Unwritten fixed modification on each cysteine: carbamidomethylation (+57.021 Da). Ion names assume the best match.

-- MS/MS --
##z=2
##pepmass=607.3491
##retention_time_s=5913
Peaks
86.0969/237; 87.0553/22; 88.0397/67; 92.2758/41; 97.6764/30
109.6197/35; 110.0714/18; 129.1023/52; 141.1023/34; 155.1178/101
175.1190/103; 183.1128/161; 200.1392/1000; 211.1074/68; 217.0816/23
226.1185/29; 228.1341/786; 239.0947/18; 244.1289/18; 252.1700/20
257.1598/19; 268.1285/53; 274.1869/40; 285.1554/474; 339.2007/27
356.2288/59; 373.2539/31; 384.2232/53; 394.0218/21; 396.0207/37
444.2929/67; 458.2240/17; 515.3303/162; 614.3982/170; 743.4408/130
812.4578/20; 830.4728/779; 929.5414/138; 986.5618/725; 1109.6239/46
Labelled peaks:
  175.1190 y1
  274.1869 y2
  373.2539 y3
  444.2929 y4
  515.3303 y5
  614.3982 y6
  743.4408 y7
  830.4728 y8
  929.5414 y9
  986.5618 y10
  228.1341 b2
  285.1554 b3
  384.2232 b4
  356.2288 y3-NH3
  812.4578 y8-H2O
  211.1074 b2-NH3
  268.1285 b3-NH3
  87.0553 a1
  200.1392 a2
  257.1598 a3
  217.0816 SE internal
  226.1185 GVS-H2O internal
  244.1289 GVS internal
  86.0969 immonium L/I
Peptide call: NLGVSEVAAVVR
ID confidence: 99%
Next best: none in contention
Modifications: none
Precursor mass error: +0.8 ppm
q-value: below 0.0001
From protein: Translation initiation factor IF-2, chloroplastic (LtaPh_2211900, A0A640KHR1)
Location: 433-444
Organism: Leishmania tarentolae
Precursor neutral mass: 1212.684 Da
Residues whose order the peaks leave open: N1-L2

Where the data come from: Species in the dataset: Leishmania tarentolae and Trypanosoma cruzi cruzi. The protein sample was treated with trypsin for digestion. Acquired on Q Exactive with HCD.